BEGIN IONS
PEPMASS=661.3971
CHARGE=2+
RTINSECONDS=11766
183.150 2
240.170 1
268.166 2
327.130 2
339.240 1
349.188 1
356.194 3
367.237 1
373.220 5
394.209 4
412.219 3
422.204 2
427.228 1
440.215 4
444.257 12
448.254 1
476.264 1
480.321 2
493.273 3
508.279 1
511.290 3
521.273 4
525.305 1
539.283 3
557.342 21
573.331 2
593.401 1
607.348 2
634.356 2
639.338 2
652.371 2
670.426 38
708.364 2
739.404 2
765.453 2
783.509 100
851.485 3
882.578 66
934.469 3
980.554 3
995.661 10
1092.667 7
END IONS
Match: GDGPIVLILAPTR
Confidence: 99%
Modified residues: none
Chemical formula: C60H104N16O17
Precursor mass error: +2.4 ppm
Matched intensity: 87%
Bonds covered: 7 of 12
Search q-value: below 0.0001
Taxon: Toxoplasma gondii
Observed mass: 1320.780 Da
Order not fixed by the main ion series: G1-P4, P11-R13
What each peak is: 268.17 int(GPI), 327.13 b4, 356.19 y3-NH3, 367.24 int(GPIV), 373.22 y3, 412.22 a5, 422.20 b5-H2O, 427.23 y4-NH3, 440.22 b5, 444.26 y4, 511.29 a6, 521.27 b6-H2O, 539.28 b6, 557.34 y5, 634.36 b7-H2O, 652.37 b7, 670.43 y6, 765.45 b8, 783.51 y7, 882.58 y8, 995.66 y9

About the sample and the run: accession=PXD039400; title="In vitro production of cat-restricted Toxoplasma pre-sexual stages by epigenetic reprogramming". Organisms in this study: Homo sapiens and Toxoplasma gondii RH. Sample details: strain: RH AP2XII-1 mAID / AP2XI-2 mAID; material: infected human foreskin fibroblast cells; genotype: AP2XII-1 and AP2XI-2 conditional double knockdown (auxin-inducible degron); treatment: indole-3-acetic acid (AP2 depletion); time: 48 h; medium: DMEM with 10% fetal bovine serum. For digestion, trypsin was used. The instrument used was Q Exactive HF.